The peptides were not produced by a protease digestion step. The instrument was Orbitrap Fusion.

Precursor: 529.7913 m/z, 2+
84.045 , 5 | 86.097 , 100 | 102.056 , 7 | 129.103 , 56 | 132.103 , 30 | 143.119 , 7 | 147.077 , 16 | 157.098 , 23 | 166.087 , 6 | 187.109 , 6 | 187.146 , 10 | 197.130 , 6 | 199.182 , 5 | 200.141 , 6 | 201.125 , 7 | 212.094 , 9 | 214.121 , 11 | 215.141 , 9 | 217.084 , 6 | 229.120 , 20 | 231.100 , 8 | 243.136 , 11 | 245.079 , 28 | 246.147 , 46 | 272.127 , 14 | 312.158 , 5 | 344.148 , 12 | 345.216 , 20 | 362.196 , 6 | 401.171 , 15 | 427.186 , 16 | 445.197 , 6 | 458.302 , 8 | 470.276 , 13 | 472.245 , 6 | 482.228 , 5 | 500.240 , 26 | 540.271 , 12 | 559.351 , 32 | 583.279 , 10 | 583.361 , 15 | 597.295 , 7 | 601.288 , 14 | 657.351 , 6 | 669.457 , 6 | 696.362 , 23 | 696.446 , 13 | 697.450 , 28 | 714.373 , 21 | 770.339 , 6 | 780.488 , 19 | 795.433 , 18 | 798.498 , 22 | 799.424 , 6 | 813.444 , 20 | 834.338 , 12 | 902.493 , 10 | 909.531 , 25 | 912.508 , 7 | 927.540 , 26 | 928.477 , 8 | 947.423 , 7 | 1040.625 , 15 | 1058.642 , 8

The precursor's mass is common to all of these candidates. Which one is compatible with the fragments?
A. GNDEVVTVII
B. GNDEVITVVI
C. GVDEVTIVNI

Answer: C
b and y ions with a match: 1 for A, 1 for B and 13 for C.

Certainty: firm
Matched peaks:
84.045  immonium E-H2O
86.097  immonium L/I
102.056  immonium E
129.103  a2
132.103  y1
157.098  b2
187.146  internal TI-CO
197.130  internal TI-H2O
201.125  internal VT
214.121  internal VN
215.141  internal TI
217.084  internal DE-CO
229.120  y2-NH3
245.079  internal DE
246.147  y2
272.127  b3
344.148  internal VDE
345.216  y3
401.171  b4
445.197  internal DEVT
458.302  y4
472.245  a5
482.228  b5-H2O
500.240  b5
559.351  y5
583.279  b6-H2O
601.288  b6
696.362  b7-H2O
714.373  b7
795.433  b8-H2O
813.444  b8
902.493  y8
Likely also present: RIAELLTEL, 2+, precursor 529.32. Ions: y3 362.196, b4 470.276, b5 583.361, b6 696.446